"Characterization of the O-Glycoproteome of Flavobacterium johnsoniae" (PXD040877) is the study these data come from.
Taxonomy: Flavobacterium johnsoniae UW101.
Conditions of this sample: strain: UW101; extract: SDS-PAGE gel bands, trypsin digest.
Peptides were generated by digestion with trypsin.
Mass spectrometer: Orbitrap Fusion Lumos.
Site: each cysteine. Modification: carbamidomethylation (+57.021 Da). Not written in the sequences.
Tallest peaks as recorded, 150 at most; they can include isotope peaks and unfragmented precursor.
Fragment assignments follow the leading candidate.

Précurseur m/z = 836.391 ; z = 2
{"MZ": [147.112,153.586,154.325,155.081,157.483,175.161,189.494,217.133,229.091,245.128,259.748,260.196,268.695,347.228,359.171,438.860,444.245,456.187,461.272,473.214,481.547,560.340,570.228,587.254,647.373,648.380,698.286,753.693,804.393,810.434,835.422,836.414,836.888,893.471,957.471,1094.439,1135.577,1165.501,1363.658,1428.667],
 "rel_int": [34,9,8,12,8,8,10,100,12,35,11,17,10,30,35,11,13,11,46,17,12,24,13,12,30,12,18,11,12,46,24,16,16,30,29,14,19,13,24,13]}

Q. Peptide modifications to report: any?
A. Yes, it is modified: oxidation on M7.

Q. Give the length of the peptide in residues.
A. Length: 14 residues.

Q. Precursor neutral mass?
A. 1670.767 Da, where the mass equals 2 times (m/z − 1.00728).

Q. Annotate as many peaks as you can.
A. 147.112 y1 | 217.133 a2 | 229.091 NN internal | 245.128 b2 | 260.196 y2 | 347.228 y3 | 359.171 b3 | 444.245 y4-17 | 456.187 b4-17 | 461.272 y4 | 473.214 b4 | 560.340 y5 | 570.228 b5-17 | 587.254 b5 | 647.373 y6 | 648.380 y6+i | 698.286 b6-17 | 804.393 precursor-64^2 | 810.434 y7 | 893.471 y8-64 | 957.471 y8 | 1094.439 b9-18 | 1135.577 y10-64 | 1363.658 y12-64

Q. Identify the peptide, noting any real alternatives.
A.
1) PFNNNQM(ox)YSVNSIK (secure, 99%)

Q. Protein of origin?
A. SusC-like TonB-dependent receptor (Fjoh_0403, A5FMY7), residues 719 to 732.

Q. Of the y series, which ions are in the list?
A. y1, y2, y3, y4, y5, y6, y7 and y8.

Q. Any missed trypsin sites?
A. Zero missed sites.